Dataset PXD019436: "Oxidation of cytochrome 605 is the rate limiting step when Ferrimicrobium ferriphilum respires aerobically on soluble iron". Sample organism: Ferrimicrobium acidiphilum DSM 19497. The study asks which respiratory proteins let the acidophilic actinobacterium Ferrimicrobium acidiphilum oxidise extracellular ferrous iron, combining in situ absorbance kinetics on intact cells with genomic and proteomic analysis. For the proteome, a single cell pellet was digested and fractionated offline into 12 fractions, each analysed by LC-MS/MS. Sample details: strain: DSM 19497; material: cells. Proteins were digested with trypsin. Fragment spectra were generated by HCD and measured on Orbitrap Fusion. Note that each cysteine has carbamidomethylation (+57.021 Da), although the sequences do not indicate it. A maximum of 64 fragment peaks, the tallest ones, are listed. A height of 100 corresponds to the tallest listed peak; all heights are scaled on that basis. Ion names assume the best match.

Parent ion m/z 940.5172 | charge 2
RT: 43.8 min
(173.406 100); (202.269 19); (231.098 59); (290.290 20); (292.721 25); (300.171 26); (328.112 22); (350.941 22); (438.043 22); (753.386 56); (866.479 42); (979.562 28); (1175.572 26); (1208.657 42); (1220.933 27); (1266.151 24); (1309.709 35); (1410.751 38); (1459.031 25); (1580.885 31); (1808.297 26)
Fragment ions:
* 753.386 = y7
* 866.479 = y8 +L
* 979.562 = y9 +L
* 1208.657 = y11 +TQ
* 1309.709 = y12 +T
* 1410.751 = y13 +T
* 1580.885 = y15 +VA
* 300.171 = b2 +LW
Rank 1: LWVATTTQLLGFSSSLR (0.90)
Calculated mass: 1879.0203 Da; Mass error: -0.3 ppm; Backbone bonds with an ion: 7 of 16; Taxon: Ferrimicrobium acidiphilum